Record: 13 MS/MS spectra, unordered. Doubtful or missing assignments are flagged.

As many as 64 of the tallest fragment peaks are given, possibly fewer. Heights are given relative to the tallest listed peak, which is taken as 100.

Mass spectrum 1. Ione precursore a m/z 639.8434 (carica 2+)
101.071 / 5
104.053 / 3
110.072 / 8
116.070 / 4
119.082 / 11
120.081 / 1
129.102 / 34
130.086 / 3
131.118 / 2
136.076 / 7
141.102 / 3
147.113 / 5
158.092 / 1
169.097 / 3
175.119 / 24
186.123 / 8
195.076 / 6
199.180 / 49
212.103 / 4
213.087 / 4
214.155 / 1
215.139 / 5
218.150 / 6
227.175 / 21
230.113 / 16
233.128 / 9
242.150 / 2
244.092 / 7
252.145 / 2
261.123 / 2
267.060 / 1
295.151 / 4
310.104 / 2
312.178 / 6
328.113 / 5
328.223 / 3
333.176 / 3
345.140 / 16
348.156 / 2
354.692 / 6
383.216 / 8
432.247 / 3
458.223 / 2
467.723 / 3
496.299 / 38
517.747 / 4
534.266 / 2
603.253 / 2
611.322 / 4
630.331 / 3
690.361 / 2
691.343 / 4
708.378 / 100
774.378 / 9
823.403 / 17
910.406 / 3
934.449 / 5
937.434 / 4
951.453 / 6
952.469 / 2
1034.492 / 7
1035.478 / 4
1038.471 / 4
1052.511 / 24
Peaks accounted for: immonium Q at 101.071; immonium H at 110.072; y1-NH3 at 158.092; y1 at 175.119; a2 at 199.180; int. TQ-H2O at 212.103; int. DP at 213.087; int. IT at 215.139; b2 at 227.175; int. TQ at 230.113; int. QD at 244.092; y2-NH3 at 295.151; y2 at 312.178; int. DPD at 328.113; b3 at 328.223; int. TQD at 345.140; y6++ at 354.692; y3 at 383.216; int. ITQD at 458.223; y8-NH3++ at 467.723; y4 at 496.299; int. PDLAH at 534.266; y5 at 611.322; y6-H2O at 690.361; y6 at 708.378; y7 at 823.403; y9-H2O at 1034.492; y9-NH3 at 1035.478; y9 at 1052.511
Top candidate: IITQDPDLAHR, probability 99%
Theoretical neutral mass: 1277.6728 Da
Intensity explained: 70%

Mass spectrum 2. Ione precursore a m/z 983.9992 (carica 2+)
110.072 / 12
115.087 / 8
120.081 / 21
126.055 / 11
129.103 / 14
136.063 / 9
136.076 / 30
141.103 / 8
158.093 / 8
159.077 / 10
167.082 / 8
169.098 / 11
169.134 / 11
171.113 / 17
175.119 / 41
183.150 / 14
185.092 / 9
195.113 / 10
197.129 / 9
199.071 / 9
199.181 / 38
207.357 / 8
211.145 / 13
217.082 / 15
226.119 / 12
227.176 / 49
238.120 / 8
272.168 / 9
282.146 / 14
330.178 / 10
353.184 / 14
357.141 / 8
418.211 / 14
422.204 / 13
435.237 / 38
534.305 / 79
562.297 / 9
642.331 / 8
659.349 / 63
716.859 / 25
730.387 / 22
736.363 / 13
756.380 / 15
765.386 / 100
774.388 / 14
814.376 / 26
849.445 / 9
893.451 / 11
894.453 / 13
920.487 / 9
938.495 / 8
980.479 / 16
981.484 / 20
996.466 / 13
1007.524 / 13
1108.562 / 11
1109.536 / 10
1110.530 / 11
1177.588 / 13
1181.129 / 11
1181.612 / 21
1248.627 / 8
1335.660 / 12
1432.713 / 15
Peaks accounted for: immonium Y at 136.076; y1-NH3 at 158.093; int. SA at 159.077; int. PS-H2O at 167.082; int. VP-CO at 169.134; y1 at 175.119; int. LP-CO at 183.150; int. PS at 185.092; int. PP at 195.113; int. VP at 197.129; a2 at 199.181; int. LP at 211.145; b2 at 227.176; int. PPS at 282.146; int. PPSA at 353.184; y3-NH3 at 418.211; y3 at 435.237; y4 at 534.305; y14-H3PO4++ at 716.859; y6 at 736.363; y15-H3PO4++ at 765.386; y15++ at 814.376; y7 at 849.445; y8 at 920.487; y9 at 1007.524; y10 at 1108.562; y11-H3PO4 at 1177.588; y12-H3PO4 at 1248.627; y13-H3PO4 at 1335.660; y14-H3PO4 at 1432.713
Top candidate: LLLPPSAS[Phospho]TSALSDVPYR, probability 95%
Theoretical neutral mass: 1965.9813 Da
Intensity explained: 59%

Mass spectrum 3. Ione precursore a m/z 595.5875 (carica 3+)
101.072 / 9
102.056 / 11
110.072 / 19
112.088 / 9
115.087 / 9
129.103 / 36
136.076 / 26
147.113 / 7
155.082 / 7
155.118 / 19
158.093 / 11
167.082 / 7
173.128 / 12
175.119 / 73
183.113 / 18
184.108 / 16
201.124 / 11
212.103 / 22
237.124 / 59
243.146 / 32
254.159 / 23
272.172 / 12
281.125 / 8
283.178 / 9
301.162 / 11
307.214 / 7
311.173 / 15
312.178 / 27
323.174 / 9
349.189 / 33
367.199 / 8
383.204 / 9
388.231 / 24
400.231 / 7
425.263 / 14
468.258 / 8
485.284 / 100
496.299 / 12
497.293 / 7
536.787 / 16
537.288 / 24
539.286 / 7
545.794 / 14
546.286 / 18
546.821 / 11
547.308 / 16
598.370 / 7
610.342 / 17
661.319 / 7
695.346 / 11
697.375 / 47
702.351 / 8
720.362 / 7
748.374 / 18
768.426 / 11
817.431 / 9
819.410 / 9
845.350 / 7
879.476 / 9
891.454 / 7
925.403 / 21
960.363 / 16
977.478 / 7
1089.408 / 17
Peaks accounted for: immonium E at 102.056; immonium R-NH3 at 112.088; immonium Y at 136.076; y1-NH3 at 158.093; y1 at 175.119; int. PGG at 212.103; y5++ at 243.146; b2 at 254.159; int. PGGV at 311.173; b3 at 383.204; y4 at 388.231; y5-NH3 at 468.258; y5 at 485.284; y6 at 598.370; b7-H3PO4 at 845.350; b8-H3PO4 at 960.363; b9-H3PO4 at 1089.408
Top candidate: RPEYDS[Phospho]DDELPGGVR, probability 99%
Theoretical neutral mass: 1783.7414 Da
Intensity explained: 37%

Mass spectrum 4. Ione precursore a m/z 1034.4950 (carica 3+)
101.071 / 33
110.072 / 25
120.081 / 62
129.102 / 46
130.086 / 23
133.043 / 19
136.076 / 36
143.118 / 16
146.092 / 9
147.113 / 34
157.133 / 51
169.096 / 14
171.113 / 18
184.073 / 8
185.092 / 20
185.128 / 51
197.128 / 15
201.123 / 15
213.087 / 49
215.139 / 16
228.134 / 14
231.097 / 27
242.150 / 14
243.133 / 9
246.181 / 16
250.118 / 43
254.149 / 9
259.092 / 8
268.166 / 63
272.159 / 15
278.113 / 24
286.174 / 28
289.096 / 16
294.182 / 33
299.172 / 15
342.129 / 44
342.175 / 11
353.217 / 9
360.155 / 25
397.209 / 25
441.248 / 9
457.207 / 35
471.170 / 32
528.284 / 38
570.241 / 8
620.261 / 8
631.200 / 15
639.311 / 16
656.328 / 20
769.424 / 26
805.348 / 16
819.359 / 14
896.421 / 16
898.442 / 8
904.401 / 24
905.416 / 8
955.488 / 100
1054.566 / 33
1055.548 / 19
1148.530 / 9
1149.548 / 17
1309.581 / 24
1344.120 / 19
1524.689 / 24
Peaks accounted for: immonium Q at 101.071; immonium H at 110.072; immonium F at 120.081; y1-H2O at 129.102; y1-NH3 at 130.086; immonium C(cam) at 133.043; y1 at 147.113; a2 at 157.133; b2 at 185.128; y2 at 246.181; b3-H2O at 268.166; b3 at 286.174; int. PFD at 360.155; b4-H2O at 397.209; int. PPFD at 457.207; y8 at 955.488; y10 at 1149.548; y11 at 1309.581
Top candidate: ALTEPPFDFSQFLSVIC[Carbamidomethyl]GHSNHLEEVK, probability 90%
Theoretical neutral mass: 3100.4964 Da
Intensity explained: 44%
Further peaks fit a co-eluting peptide: NYGGDIGQVLTGIQC[Carbamidomethyl]PDEEVGELQSFFK [z=3] - b2 at 278.113; y2 at 294.182; y3 at 441.248; y4 at 528.284; y6 at 769.424; b8 at 805.348

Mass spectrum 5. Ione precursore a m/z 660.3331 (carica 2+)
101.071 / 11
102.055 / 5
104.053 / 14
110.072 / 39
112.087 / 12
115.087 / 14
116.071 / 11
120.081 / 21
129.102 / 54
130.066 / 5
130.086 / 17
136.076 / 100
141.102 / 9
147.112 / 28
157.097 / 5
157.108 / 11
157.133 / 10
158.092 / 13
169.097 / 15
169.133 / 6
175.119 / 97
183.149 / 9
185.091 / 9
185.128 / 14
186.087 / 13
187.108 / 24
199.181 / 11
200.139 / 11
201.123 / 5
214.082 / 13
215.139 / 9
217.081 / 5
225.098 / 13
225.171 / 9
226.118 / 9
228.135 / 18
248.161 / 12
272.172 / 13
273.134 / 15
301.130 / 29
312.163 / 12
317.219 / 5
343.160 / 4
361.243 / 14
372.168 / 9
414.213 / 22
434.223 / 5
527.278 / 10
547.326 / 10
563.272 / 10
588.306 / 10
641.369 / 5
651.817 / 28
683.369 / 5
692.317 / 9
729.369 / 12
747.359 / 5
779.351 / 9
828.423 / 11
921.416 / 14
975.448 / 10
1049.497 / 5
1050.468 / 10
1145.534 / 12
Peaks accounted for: immonium E at 102.055; immonium M at 104.053; immonium R-NH3 at 112.087; y1-H2O at 157.108; y1-NH3 at 158.092; y1 at 175.119; prec-NH3++ at 651.817; b7 at 729.369; y9 at 921.416; y10 at 1050.468; b11 at 1145.534
Top candidate: RLEAGAMVMADR, probability 90%
Theoretical neutral mass: 1318.6486 Da
Intensity explained: 23%

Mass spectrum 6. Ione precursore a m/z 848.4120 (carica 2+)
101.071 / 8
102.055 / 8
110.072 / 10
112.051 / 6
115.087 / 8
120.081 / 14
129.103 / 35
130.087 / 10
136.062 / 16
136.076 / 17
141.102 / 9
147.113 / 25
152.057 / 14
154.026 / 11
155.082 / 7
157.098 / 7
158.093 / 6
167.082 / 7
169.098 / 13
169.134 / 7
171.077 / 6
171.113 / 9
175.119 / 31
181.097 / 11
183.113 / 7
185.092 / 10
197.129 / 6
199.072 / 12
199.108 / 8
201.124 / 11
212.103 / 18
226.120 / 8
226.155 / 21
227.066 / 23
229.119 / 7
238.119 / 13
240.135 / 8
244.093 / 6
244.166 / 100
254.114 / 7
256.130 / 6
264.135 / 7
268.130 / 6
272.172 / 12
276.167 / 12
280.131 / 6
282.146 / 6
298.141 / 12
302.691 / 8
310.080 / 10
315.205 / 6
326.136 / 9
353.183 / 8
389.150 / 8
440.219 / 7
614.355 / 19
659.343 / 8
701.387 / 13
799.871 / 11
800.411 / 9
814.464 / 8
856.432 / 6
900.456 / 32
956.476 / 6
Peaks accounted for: a2 at 101.071; y1-H2O at 129.103; y1-NH3 at 130.087; y1 at 147.113; b3-H3PO4 at 212.103; y2-H2O at 226.155; y2 at 244.166; b3 at 310.080; y6 at 614.355; y7 at 701.387; y8 at 814.464
Top candidate: GAT[Phospho]PTSSSILSPSSVPK, probability 70%; else GATPTSS[Phospho]SILSPSSVPK, probability 5%
Positional isomers that this scan does not fully resolve.

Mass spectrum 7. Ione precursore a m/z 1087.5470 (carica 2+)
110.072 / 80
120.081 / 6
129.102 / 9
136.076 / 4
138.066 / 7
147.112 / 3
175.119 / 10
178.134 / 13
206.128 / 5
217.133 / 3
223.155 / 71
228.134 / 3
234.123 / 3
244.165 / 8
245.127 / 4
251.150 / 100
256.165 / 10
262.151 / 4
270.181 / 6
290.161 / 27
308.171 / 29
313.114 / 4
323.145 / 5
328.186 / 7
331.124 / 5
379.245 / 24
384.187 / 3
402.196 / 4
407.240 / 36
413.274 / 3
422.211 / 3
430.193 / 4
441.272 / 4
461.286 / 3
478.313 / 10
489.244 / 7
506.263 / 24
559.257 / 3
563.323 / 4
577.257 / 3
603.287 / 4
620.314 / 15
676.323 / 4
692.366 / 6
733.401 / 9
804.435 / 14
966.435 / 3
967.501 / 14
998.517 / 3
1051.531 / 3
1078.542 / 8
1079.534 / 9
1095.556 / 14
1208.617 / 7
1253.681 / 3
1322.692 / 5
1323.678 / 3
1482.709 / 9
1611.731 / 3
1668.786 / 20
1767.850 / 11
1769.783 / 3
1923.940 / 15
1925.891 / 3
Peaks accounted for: immonium H at 110.072; immonium F at 120.081; immonium Y at 136.076; y1 at 175.119; a2 at 223.155; int. NI at 228.134; y2-NH3 at 245.127; b2 at 251.150; int. GVV at 256.165; y2 at 262.151; int. LGV at 270.181; b3-H2O at 290.161; b3 at 308.171; a4 at 379.245; b4 at 407.240; y4-NH3 at 489.244; y4 at 506.263; b6 at 563.323; y5-NH3 at 603.287; y5 at 620.314; b7 at 692.366; y6 at 733.401; y7 at 804.435; b9 at 966.435; y8 at 967.501; a10 at 1051.531; prec-H2O++ at 1078.542; b10 at 1079.534; y9 at 1095.556; y11 at 1322.692; y12 at 1482.709; y13 at 1611.731; b15 at 1668.786; y15 at 1767.850; y17 at 1923.940
Top candidate: HLGVVGEC[Carbamidomethyl]NIQYALNPFSR, probability 99%
Theoretical neutral mass: 2173.0739 Da
Intensity explained: 82%

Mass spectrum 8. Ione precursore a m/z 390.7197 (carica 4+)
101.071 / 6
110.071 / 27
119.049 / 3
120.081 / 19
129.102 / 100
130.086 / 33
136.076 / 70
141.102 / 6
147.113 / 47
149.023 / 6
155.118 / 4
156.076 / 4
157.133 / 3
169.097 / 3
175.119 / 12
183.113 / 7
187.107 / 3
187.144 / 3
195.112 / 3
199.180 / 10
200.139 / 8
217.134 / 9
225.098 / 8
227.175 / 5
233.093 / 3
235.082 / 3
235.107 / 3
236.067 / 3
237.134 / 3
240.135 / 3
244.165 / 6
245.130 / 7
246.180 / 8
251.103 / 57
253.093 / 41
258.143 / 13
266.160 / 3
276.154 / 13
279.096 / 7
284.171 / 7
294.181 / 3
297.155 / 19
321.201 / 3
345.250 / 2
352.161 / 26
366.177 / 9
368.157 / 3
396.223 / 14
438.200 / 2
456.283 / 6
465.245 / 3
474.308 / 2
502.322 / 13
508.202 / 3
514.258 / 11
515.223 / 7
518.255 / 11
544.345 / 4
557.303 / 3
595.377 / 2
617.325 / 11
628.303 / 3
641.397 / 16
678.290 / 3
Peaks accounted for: immonium Q at 101.071; immonium H at 110.071; y1-H2O at 129.102; y1-NH3 at 130.086; immonium Y at 136.076; y1 at 147.113; y2 at 246.180; int. PAQ at 297.155; y6++ at 321.201; y3 at 345.250; int. DHV at 352.161; b3 at 366.177; int. PAQV at 396.223; y4-NH3 at 456.283; b4 at 465.245; int. DHVY at 515.223; y5 at 544.345; b5 at 628.303; y6 at 641.397
Top candidate: LDHVYYKPAQVVK, probability 99%
Theoretical neutral mass: 1558.8508 Da
Intensity explained: 53%

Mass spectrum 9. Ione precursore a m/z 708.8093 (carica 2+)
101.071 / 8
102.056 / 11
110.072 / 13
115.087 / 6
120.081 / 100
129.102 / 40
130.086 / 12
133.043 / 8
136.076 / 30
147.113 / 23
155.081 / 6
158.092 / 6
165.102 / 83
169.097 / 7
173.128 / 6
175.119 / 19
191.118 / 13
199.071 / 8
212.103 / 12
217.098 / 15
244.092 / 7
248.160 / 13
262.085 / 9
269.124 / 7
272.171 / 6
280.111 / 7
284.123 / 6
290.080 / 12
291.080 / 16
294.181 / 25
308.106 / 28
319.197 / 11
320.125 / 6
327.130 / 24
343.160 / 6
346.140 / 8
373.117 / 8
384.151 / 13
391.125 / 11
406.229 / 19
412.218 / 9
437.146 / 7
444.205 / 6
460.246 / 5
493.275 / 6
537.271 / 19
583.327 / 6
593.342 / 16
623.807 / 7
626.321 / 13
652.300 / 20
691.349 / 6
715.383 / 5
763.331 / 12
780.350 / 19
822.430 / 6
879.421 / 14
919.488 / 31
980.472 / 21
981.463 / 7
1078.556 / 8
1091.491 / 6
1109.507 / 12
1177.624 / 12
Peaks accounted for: immonium Q at 101.071; immonium E at 102.056; immonium F at 120.081; y1-H2O at 129.102; y1-NH3 at 130.086; immonium C(cam) at 133.043; y1 at 147.113; y2 at 248.160; a2 at 280.111; b2 at 308.106; y3 at 319.197; int. VQD at 343.160; int. C[Carbamidomethyl]ET-H2O at 373.117; int. C[Carbamidomethyl]ET at 391.125; y4 at 406.229; b3 at 437.146; int. TVQD at 444.205; y5 at 537.271; y6 at 652.300; y7-NH3 at 763.331; y7 at 780.350; y8 at 879.421; y9 at 980.472; y10-H2O at 1091.491; y10 at 1109.507
Top candidate: FC[Carbamidomethyl]ETVQDMSATK, probability 99%
Theoretical neutral mass: 1415.6061 Da
Intensity explained: 47%

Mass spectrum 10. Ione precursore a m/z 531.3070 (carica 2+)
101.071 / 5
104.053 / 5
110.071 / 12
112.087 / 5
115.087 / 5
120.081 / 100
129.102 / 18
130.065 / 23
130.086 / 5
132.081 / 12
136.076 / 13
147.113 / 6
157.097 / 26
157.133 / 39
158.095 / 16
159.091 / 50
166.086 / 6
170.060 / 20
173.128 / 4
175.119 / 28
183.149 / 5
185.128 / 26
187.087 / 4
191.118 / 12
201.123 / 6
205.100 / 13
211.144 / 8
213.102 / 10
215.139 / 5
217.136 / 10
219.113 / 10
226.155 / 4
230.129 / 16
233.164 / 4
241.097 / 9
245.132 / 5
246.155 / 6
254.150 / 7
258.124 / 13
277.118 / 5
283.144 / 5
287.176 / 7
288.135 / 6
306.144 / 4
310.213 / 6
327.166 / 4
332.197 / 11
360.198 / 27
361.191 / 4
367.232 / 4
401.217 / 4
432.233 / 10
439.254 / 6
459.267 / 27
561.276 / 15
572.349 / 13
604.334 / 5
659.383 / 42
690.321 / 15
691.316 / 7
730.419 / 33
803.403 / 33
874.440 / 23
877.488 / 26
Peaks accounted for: immonium R-NH3 at 112.087; immonium F at 120.081; int. VG-CO at 129.102; int. VG at 157.097; a2 at 157.133; y1-NH3 at 158.095; int. SL-CO at 173.128; y1 at 175.119; b2 at 185.128; int. FA-CO at 191.118; int. SL at 201.123; int. FA at 219.113; int. FAS-H2O at 288.135; int. FAS at 306.144; b3 at 332.197; y4 at 360.198; y5 at 459.267; y6 at 572.349; y7 at 659.383; y8 at 730.419; y9 at 877.488
Top candidate: ALFASLVGAGR, probability 99%
Theoretical neutral mass: 1060.6029 Da
Intensity explained: 52%

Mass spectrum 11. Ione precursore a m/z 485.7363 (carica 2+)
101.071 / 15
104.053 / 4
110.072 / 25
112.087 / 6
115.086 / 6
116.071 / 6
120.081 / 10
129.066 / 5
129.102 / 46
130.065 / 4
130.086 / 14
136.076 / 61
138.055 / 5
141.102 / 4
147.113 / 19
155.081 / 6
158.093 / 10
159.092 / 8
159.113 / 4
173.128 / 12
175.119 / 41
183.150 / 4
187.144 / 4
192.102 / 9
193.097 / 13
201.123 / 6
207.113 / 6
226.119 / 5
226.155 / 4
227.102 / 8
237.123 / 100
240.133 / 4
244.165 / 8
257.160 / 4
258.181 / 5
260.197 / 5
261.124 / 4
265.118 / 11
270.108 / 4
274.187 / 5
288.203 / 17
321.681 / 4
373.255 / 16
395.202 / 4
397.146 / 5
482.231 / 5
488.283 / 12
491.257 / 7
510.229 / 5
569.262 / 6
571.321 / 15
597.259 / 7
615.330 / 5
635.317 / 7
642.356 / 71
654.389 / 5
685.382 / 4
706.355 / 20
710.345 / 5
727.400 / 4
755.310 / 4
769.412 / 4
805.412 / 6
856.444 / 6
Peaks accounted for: immonium M at 104.053; immonium R-NH3 at 112.087; immonium Y at 136.076; y1-NH3 at 158.093; y1 at 175.119; a2 at 237.123; y2-NH3 at 257.160; b2 at 265.118; y2 at 274.187; y3 at 373.255; y4 at 488.283; y5-CH4SO at 571.321; y5 at 635.317; y6-CH4SO at 642.356; y6 at 706.355
Top candidate: TYAM[Oxidation]DVVR, probability 99%
Theoretical neutral mass: 969.4590 Da
Intensity explained: 50%

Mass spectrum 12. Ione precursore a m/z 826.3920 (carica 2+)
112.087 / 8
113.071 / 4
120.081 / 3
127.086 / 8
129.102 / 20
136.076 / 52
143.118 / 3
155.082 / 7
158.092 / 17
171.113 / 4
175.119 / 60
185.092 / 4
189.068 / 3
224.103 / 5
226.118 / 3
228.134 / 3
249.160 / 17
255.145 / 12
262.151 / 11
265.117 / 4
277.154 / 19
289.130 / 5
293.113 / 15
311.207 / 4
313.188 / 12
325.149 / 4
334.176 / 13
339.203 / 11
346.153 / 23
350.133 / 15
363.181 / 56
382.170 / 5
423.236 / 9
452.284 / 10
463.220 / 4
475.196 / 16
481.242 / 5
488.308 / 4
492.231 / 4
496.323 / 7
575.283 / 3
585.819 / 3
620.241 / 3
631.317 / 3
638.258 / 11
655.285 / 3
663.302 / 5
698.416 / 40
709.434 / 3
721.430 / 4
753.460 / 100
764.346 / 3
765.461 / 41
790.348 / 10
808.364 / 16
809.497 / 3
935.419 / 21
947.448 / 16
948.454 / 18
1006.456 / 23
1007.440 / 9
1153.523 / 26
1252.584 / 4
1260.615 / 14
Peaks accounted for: immonium R-NH3 at 112.087; immonium F at 120.081; a2 at 127.086; b2 at 155.082; y1-NH3 at 158.092; y1 at 175.119; b3-H2O at 224.103; y2 at 262.151; b5-H2O at 382.170; b6-H2O at 481.242; y6 at 663.302; y7 at 764.346; y9 at 935.419; y10 at 1006.456; y11 at 1153.523; y12 at 1252.584
Top candidate: GPSGTVFAGNTGNTESR, probability 98%
Theoretical neutral mass: 1650.7598 Da
Intensity explained: 24%

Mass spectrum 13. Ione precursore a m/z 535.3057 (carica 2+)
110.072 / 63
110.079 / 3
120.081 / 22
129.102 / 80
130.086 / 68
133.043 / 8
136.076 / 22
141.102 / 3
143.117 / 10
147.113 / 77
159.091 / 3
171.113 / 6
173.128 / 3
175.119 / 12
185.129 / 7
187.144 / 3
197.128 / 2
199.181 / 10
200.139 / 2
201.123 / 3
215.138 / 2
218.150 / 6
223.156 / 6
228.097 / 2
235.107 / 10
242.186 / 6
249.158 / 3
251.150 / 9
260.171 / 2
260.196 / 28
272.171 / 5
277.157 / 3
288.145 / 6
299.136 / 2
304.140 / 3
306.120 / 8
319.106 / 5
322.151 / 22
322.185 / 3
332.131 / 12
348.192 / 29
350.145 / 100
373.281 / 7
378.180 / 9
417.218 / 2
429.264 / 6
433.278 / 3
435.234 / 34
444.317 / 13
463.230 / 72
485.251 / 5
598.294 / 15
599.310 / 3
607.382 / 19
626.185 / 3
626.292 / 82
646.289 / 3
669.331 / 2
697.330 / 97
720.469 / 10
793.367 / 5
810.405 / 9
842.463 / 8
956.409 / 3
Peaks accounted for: immonium H at 110.072; y1-H2O at 129.102; y1-NH3 at 130.086; immonium Y at 136.076; y1 at 147.113; int. AL at 185.129; int. HL-CO at 223.156; int. YA at 235.107; y2-H2O at 242.186; int. HL at 251.150; y2 at 260.196; a3 at 322.151; b3-H2O at 332.131; int. LYA at 348.192; b3 at 350.145; y3 at 373.281; y7++ at 429.264; a4 at 435.234; y4 at 444.317; b4 at 463.230; int. HLYA at 485.251; a5 at 598.294; y5 at 607.382; b5 at 626.292; a6 at 669.331; b6 at 697.330; y6 at 720.469; b7 at 810.405
Top candidate: [Gln->pyro-Glu]-QTHLYALLK, probability 99%
Theoretical neutral mass: 1068.5968 Da
Intensity explained: 84%

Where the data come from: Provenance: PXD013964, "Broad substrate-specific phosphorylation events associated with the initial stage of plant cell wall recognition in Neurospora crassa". Organism of origin: Neurospora crassa. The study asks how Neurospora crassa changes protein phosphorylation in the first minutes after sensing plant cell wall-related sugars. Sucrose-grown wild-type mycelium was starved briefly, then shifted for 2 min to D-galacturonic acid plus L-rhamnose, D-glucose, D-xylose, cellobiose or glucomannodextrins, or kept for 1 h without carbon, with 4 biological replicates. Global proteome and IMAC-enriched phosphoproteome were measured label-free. Protease: trypsin. For these measurements the instrument was Q Exactive.